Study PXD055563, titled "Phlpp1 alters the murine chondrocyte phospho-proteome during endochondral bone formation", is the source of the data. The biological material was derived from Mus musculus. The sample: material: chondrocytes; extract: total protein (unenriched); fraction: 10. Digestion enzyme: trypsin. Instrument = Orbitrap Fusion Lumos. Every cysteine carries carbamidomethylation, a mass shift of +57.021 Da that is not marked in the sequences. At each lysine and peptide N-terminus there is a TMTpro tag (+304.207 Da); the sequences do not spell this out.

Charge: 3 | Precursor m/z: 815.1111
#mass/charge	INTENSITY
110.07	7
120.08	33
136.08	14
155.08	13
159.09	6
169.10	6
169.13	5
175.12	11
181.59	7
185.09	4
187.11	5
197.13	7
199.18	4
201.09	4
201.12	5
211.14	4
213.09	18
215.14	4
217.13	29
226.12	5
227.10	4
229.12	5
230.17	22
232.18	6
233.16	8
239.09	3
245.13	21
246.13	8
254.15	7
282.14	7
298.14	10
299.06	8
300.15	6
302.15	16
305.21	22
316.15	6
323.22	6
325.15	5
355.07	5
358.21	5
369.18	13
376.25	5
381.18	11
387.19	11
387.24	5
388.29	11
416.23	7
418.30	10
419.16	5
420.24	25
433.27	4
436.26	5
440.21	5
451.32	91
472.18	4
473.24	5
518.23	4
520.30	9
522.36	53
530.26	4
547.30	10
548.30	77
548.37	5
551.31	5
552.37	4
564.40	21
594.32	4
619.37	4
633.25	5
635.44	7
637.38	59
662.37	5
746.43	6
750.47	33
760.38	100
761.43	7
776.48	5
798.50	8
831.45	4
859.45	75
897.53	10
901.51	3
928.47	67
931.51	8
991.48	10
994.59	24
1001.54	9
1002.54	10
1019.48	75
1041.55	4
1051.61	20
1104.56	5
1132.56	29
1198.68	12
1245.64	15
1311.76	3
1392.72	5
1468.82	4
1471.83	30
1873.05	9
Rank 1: DQPDVCILFGPFLDAK
Reliability: 0.99
Precursor mass error: +0.0 ppm
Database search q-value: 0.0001
Protein's organism: Mus musculus
Stretches of unproven order: P3-D4
Identified fragments: 760.38 (b4) | 451.32 (y1) | 548.30 (b2) | 859.45 (b5) | 1019.48 (b6) | 637.38 (y3) | 522.36 (y2) | 750.47 (y4) | 120.08 (F immonium) | 1132.56 (b7) | 217.13 (internal PF-CO) | 420.24 (b1) | 994.59 (y6) | 305.21 (cleaved tag) | 245.13 (internal PF) | 1051.61 (y7) | 213.09 (internal PD) | 302.15 (internal FGP) | 1245.64 (b8) | 155.08 (internal GP) | 1198.68 (y8) | 991.48 (a6) | 897.53 (y5) | 520.30 (a2) | 300.15 (internal LDA) | 226.12 (internal QP) | 1104.56 (a7) | 1392.72 (b9) | 229.12 (internal LD) | 358.21 (internal PFL) | 201.12 (internal LD-CO) | 473.24 (internal PFLD) | 440.21 (internal QPDV) | 831.45 (a5) | 619.37 (y3-H2O) | 472.18 (internal PDVC) | 185.09 (internal PD-CO) | 1311.76 (y9)